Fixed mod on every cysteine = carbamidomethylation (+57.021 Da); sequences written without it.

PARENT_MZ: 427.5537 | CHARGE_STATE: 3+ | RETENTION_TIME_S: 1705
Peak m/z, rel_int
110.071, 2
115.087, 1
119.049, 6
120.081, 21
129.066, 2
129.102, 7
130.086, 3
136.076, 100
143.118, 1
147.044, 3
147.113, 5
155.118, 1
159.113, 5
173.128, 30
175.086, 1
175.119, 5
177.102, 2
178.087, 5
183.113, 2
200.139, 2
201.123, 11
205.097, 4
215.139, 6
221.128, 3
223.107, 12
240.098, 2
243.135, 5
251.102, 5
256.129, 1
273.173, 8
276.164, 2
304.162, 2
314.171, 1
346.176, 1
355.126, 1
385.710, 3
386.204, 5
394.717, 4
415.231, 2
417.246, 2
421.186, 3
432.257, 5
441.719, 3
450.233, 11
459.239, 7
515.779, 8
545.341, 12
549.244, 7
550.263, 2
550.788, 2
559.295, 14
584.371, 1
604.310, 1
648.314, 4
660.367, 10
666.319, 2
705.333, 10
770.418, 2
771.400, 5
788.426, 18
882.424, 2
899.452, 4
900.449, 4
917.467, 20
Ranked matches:
1) YSLEQDIREK 0.99
Monoisotopic mass: 1279.6408 Da
Mass error: -1.2 ppm
Cleavages seen: 8 of 9
Stretches of unproven order: R8-E9
What each peak is: y1-H2O 129.102, y1-NH3 130.086, immonium Y 136.076, y1 147.113, int. SL-CO 173.128, int. SL-H2O 183.113, int. SL 201.123, int. LE-CO 215.139, a2 223.107, int. LE 243.135, b2 251.102, y4^2 273.173, b3-H2O 346.176, y6-H2O^2 385.710, y6-NH3^2 386.204, y6^2 394.717, y3-NH3 415.231, y3 432.257, y7-H2O^2 450.233, y7^2 459.239, y8^2 515.779, y4 545.341, y9-NH3^2 550.788, y9^2 559.295, y5 660.367, y6-H2O 770.418, y6-NH3 771.400, y6 788.426, y7-H2O 899.452, y7-NH3 900.449, y7 917.467

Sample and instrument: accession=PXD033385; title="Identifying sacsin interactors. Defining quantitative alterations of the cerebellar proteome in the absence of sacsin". Species in the dataset: Homo sapiens and Mus musculus. The study asks what sacsin, the protein lost in the neurodegenerative ataxia ARSACS, does in neurons. Endogenous sacsin was immunoprecipitated from SH-SY5Y cells differentiated into neurons, with SACS knockout cells as the negative control, to find its interactors. Label-free proteomics compared cerebella of 5-month-old Sacs knockout and wild-type mice (3 each, each injected twice). Recorded for this sample: strain: C57BL/6; material: cerebellum; genotype: Sacs knockout; extract: whole tissue lysate (8 M urea); method: Orbitrap Exploris 480. Digestion protease: trypsin. Precursor fragmentation: HCD.